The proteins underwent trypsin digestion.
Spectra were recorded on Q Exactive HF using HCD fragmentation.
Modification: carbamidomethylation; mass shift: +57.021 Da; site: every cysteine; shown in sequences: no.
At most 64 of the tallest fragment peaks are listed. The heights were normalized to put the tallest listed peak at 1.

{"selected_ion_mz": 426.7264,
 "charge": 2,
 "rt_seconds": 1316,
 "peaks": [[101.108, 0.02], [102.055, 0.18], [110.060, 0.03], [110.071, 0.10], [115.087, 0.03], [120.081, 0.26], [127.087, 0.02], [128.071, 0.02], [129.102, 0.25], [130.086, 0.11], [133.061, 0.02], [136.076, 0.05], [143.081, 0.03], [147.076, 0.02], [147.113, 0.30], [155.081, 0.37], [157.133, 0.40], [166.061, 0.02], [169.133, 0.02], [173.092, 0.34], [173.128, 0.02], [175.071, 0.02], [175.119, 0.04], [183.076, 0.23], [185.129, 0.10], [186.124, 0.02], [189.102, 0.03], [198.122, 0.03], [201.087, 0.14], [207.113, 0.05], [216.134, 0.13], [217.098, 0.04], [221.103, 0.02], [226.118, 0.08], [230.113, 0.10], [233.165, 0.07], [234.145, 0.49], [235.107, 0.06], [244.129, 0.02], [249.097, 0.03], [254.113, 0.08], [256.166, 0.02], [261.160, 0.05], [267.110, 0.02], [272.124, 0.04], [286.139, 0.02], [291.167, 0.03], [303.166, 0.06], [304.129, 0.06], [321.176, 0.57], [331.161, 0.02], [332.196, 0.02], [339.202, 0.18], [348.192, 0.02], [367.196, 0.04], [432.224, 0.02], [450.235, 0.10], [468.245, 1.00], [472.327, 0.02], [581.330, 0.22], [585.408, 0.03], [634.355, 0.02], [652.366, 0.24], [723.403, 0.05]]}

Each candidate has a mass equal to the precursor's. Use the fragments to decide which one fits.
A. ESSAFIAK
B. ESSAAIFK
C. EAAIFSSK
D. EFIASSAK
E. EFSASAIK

EAAIFSSK, candidate C. Counting the matched b and y ions gives 2 for A, 2 for B, 10 for C, 2 for D and 2 for E.

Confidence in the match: 0.99
Annotated peaks: [(101.108, "imm(K)"), (102.055, "a1"), (115.087, "internal AA-CO"), (120.081, "imm(F)"), (129.102, "y1-H2O"), (130.086, "y1-NH3"), (143.081, "internal AA"), (147.076, "internal SS-CO"), (147.113, "y1"), (157.133, "internal AI-CO"), (173.092, "a2"), (175.071, "internal SS"), (183.076, "b2-H2O"), (185.129, "internal AI"), (201.087, "b2"), (207.113, "internal FS-CO"), (216.134, "y2-H2O"), (217.098, "internal FS-H2O"), (233.165, "internal IF-CO"), (234.145, "y2"), (235.107, "internal FS"), (244.129, "a3"), (254.113, "b3-H2O"), (256.166, "internal AAI"), (261.160, "internal IF"), (272.124, "b3"), (291.167, "y5++"), (303.166, "y3-H2O"), (321.176, "y3"), (332.196, "internal AIF"), (348.192, "internal IFS"), (367.196, "b4-H2O"), (450.235, "y4-H2O"), (468.245, "y4"), (581.330, "y5"), (634.355, "y6-H2O"), (652.366, "y6"), (723.403, "y7")]